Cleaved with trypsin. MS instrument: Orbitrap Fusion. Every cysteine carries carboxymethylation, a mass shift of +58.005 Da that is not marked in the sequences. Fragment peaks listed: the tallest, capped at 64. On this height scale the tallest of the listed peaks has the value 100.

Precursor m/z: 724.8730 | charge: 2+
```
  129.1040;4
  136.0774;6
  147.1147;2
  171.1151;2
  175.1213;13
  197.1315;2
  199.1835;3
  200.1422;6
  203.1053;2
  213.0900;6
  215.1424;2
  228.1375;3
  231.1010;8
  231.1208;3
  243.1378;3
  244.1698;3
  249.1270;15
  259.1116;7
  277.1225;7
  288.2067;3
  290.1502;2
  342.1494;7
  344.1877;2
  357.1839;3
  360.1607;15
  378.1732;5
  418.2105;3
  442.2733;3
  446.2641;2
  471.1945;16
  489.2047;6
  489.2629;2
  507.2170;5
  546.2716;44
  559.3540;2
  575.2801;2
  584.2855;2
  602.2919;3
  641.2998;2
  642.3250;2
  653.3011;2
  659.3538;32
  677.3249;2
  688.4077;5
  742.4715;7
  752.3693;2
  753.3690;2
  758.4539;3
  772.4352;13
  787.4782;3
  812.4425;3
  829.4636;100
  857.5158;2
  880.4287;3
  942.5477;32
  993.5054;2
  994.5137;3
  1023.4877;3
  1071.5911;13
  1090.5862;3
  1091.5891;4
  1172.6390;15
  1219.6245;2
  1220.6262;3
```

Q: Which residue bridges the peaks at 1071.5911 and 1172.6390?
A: Gap of 101.0479 observed, consistent with residue mass 101.0477 for threonine (T).

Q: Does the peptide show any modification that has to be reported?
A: Negative.

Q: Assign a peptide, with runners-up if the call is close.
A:
1. EFTEIGLLGAQDR (prob. 99%)

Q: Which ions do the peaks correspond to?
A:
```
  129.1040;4 none
  136.0774;6 none
  147.1147;2 none
  171.1151;2 internal IG
  175.1213;13 y1
  197.1315;2 none
  199.1835;3 none
  200.1422;6 none
  203.1053;2 internal TE-CO
  213.0900;6 internal TE-H2O
  215.1424;2 internal EI-CO
  228.1375;3 none
  231.1010;8 internal TE
  231.1208;3 none
  243.1378;3 internal EI
  244.1698;3 none
  249.1270;15 a2
  259.1116;7 b2-H2O
  277.1225;7 b2
  288.2067;3 none
  290.1502;2 y2
  342.1494;7 none
  344.1877;2 internal TEI
  357.1839;3 none
  360.1607;15 b3-H2O
  378.1732;5 b3
  418.2105;3 y3
  442.2733;3 none
  446.2641;2 none
  471.1945;16 none
  489.2047;6 b4-H2O
  489.2629;2 none
  507.2170;5 b4
  546.2716;44 y5
  559.3540;2 none
  575.2801;2 none
  584.2855;2 none
  602.2919;3 b5-H2O
  641.2998;2 none
  642.3250;2 y6-NH3
  653.3011;2 none
  659.3538;32 y6
  677.3249;2 b6
  688.4077;5 none
  742.4715;7 none
  752.3693;2 none
  753.3690;2 none
  758.4539;3 none
  772.4352;13 y7
  787.4782;3 none
  812.4425;3 y8-NH3
  829.4636;100 y8
  857.5158;2 none
  880.4287;3 none
  942.5477;32 y9
  993.5054;2 none
  994.5137;3 none
  1023.4877;3 none
  1071.5911;13 y10
  1090.5862;3 none
  1091.5891;4 none
  1172.6390;15 y11
  1219.6245;2 none
  1220.6262;3 none
```

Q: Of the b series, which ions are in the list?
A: b2, b3, b4 and b6.